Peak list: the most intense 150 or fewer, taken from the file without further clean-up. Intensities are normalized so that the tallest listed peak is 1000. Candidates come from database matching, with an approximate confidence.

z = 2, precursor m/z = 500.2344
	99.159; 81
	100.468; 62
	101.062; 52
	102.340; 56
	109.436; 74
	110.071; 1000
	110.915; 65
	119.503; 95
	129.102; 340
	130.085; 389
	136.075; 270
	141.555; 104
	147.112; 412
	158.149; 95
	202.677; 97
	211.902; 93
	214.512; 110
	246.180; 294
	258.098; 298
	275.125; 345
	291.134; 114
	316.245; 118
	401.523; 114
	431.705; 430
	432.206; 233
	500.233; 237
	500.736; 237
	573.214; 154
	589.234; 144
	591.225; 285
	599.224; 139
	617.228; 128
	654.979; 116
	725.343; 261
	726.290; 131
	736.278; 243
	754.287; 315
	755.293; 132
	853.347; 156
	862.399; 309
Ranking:
* HHNDSYVK - 99%
Chemical formula: C43H62N14O14
Precursor error: -2.7 ppm
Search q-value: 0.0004
Species: Flavobacterium johnsoniae
Precursor neutral mass: 998.454 Da
Peak annotations: 110.071 = immonium H, 431.705 = y7(2+), 147.112 = y1, 130.085 = y1-NH3, 275.125 = b2, 129.102 = y1-H2O, 754.287 = b6, 862.399 = y7, 246.180 = y2, 591.225 = b5, 136.075 = immonium Y, 725.343 = y6, 736.278 = b6-H2O, 500.736 = parent(2+) M+1, 500.233 = parent(2+), 432.206 = y7(2+) M+1, 853.347 = b7, 573.214 = b5-H2O, 755.293 = b6 M+1, 726.290 = a6

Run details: Organism: Flavobacterium johnsoniae UW101. Enzyme: trypsin. Recorded on Orbitrap Fusion Lumos.